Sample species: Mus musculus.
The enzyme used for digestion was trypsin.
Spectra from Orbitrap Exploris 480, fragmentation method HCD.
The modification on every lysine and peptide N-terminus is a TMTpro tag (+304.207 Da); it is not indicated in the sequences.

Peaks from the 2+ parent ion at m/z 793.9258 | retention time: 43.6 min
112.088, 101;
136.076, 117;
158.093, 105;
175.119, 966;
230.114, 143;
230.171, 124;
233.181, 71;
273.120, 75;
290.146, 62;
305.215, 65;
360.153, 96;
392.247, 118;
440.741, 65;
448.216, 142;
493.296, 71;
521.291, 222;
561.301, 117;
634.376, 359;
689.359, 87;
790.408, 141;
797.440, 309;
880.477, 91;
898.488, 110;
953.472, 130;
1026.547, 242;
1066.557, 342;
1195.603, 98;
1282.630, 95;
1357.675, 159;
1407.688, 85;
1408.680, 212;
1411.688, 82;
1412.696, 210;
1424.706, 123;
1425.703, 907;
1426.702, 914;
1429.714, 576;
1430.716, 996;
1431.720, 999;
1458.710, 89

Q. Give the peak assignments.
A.
175.12,y1
634.38,b3
1066.56,y9
797.44,b4
1026.55,b6
521.29,b2
230.11,int. TQ
448.22,y4
790.41,y7
953.47,y8
392.25,b1
561.30,y5
136.08,immonium Y
898.49,b5
158.09,y1-17
112.09,immonium R-17
1195.60,y10
360.15,y3-17
880.48,b5-18
689.36,y6
273.12,y2-17
493.30,a2
305.22,tag ion
290.15,y2

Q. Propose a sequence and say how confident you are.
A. {"SELYTQIASDR": "99%"}

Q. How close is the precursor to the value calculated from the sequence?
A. Error +6.2 ppm vs. calculated m/z 793.9209.